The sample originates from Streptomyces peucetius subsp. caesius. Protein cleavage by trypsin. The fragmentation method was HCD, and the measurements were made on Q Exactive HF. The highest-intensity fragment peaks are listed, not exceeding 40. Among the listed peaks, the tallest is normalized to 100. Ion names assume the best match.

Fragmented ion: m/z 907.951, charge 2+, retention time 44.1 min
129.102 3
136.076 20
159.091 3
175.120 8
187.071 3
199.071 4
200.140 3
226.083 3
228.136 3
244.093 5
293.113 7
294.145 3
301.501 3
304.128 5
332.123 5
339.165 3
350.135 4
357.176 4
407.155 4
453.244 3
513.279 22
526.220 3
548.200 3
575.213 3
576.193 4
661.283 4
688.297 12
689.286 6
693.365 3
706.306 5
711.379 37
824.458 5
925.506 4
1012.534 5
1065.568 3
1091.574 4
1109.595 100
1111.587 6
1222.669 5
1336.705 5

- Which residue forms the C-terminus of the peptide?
  That is arginine (R).

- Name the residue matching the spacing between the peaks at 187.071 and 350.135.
  The difference is 163.064, which corresponds to tyrosine (Y), residue mass 163.063.

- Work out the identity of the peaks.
  m/z 175.120: y1
m/z 513.279: y5
m/z 711.379: y7
m/z 824.458: y8
m/z 925.506: y9
m/z 1012.534: y10
m/z 1109.595: y11
m/z 1222.669: y12
m/z 1336.705: y13
m/z 187.071: b2
m/z 350.135: b3
m/z 706.306: b6
m/z 693.365: y7-H2O
m/z 1091.574: y11-H2O
m/z 332.123: b3-H2O
m/z 575.213: b5-H2O
m/z 576.193: b5-NH3
m/z 688.297: b6-H2O
m/z 689.286: b6-NH3
m/z 200.140: int. NL-CO
m/z 226.083: int. EN-H2O
m/z 228.136: int. NL
m/z 244.093: int. EN
m/z 293.113: int. YE
m/z 339.165: int. PPSG
m/z 357.176: int. ENL
m/z 407.155: int. YEN
m/z 136.076: imm(Y)

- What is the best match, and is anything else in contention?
  1. EGYENLPSTLPTPPSGR: near certain, 99%

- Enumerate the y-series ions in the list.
  y1, y5, y7, y8, y9, y10, y11, y12 and y13.

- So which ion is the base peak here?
  m/z 1109.595 is y11: the last 11 residues (PSTLPTPPSGR), charge 1+.